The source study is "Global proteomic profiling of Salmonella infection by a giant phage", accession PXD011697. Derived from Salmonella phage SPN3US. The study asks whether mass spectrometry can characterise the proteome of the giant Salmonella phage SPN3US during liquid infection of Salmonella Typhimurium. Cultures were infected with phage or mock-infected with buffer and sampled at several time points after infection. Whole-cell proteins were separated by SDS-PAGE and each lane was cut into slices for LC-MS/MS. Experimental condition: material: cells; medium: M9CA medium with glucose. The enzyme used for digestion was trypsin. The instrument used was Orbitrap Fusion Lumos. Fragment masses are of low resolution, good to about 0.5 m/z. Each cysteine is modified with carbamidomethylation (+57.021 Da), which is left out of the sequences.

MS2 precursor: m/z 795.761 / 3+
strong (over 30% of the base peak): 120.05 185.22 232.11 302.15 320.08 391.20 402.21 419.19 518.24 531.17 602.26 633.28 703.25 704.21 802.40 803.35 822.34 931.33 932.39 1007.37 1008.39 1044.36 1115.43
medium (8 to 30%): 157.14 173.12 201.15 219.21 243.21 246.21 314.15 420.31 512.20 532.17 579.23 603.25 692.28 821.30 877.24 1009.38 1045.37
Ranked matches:
- ATFVVDPQGIIQ(deam)AIEVTAEGIGR | about even
- ATFVVDPQ(deam)GIIQAIEVTAEGIGR | about even
Marked peaks, assuming the first:
mz,ion
120.05,immonium F
157.14,y1-H2O
173.12,b2 or y3++
232.11,y2
320.08,b3
402.21,y4
419.19,b4
420.31,b4 isotope
518.24,b5
531.17,y5
532.17,y5 isotope
602.26,y6
603.25,y6 isotope
633.28,b6
703.25,y7
704.21,y7 isotope
802.40,y8
803.35,y8 isotope
877.24,y17++
931.33,y9
932.39,y9 isotope
1044.36,y10
1045.37,y10 isotope
1115.43,y11